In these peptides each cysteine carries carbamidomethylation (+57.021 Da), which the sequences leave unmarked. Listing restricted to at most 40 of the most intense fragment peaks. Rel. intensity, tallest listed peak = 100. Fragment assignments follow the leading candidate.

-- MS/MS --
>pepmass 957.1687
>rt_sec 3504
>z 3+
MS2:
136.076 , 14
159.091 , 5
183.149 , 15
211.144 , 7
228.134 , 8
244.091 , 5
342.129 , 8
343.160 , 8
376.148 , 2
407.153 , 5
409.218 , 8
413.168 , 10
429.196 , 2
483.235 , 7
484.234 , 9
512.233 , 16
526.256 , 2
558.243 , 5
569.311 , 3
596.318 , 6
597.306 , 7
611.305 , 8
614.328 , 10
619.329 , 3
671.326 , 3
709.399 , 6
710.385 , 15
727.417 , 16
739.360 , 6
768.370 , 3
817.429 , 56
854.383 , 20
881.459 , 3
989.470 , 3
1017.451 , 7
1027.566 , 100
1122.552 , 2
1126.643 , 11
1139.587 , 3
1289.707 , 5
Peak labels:
m/z 1027.566: y9
m/z 817.429: y7
m/z 512.233: internal PEDAV
m/z 727.417: b6
m/z 710.385: b6-NH3
m/z 183.149: internal LP-CO
m/z 136.076: immonium Y
m/z 1126.643: y10
m/z 614.328: b5
m/z 413.168: internal PEDA
m/z 409.218: y7²⁺
m/z 611.305: internal PEDAVV
m/z 343.160: internal VQD
m/z 342.129: internal PED
m/z 228.134: b2
m/z 597.306: b5-NH3
m/z 211.144: internal LP
m/z 483.235: b4-H2O
m/z 709.399: b6-H2O
m/z 596.318: b5-H2O
m/z 407.153: internal QDY
m/z 1289.707: y11
m/z 159.091: immonium W
m/z 558.243: internal PTTEE
m/z 244.091: internal QD
m/z 619.329: y5
m/z 671.326: internal PTTEEL
m/z 881.459: y23³⁺
m/z 429.196: internal PTTE
m/z 1122.552: b10-NH3
Call: LNWSLLPEDAVVQDYVPIPTTEELK (probable, 90%)
Chemical formula: C132H205N29O42 | Calculated monoisotopic mass: 2868.4797 Da | Error: +1.6 ppm | Matched intensity: 87% | Taxon: Homo sapiens | Precursor neutral mass: 2868.484 Da

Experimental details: The analysed material came from Homo sapiens. Fragmentation = HCD.